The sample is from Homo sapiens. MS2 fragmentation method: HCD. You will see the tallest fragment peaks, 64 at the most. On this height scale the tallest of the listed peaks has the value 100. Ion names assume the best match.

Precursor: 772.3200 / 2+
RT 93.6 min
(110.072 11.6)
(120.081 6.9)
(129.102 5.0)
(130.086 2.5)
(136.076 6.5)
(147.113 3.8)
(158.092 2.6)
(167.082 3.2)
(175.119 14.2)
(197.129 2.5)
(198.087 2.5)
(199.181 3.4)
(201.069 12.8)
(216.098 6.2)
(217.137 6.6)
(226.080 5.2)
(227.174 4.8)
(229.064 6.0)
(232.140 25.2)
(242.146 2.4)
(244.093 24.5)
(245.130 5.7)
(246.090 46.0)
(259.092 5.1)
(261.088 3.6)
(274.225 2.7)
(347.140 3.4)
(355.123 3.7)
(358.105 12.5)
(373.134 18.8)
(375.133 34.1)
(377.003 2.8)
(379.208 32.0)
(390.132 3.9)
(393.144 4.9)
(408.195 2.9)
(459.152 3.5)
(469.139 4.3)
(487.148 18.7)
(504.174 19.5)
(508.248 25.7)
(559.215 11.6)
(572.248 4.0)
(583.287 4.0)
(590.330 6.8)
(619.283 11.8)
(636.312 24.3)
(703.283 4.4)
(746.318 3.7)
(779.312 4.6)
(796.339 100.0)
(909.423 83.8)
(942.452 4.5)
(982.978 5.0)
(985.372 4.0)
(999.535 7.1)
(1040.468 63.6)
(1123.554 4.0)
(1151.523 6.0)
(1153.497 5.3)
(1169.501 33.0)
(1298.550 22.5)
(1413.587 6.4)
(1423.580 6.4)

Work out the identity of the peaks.
120.081  F immonium
158.092  y1-NH3
175.119  y1
216.098  internal-NE-CO
217.137  internal-ML-CO
226.080  internal-NE-H2O
229.064  b2-NH3
232.140  y2
244.093  internal-NE
245.130  internal-ML
246.090  b2
259.092  internal-EE
261.088  internal-EM
347.140  a3
355.123  internal-NEE-H2O
358.105  b3-NH3
373.134  internal-NEE
375.133  b3
379.208  y3
390.132  internal-EEM
487.148  b4-NH3
504.174  b4
508.248  y4
619.283  y5-NH3
636.312  y5
779.312  y6-NH3
796.339  y6
909.423  y7
1040.468  y8
1169.501  y9
1298.550  y10

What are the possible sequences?
MNEEMLC[+57.0215]QEFGR
Est. probability: 99%

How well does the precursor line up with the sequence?
Compared with the calculated m/z (772.3205), the error amounts to -0.7 ppm.

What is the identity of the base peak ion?
The peak at m/z 796.339 belongs to y6, i.e. the last 6 residues (CQEFGR), charge 1+.

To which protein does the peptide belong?
U2 snRNP-associated SURP motif-containing protein (U2SURP, O15042), residues 285 to 296.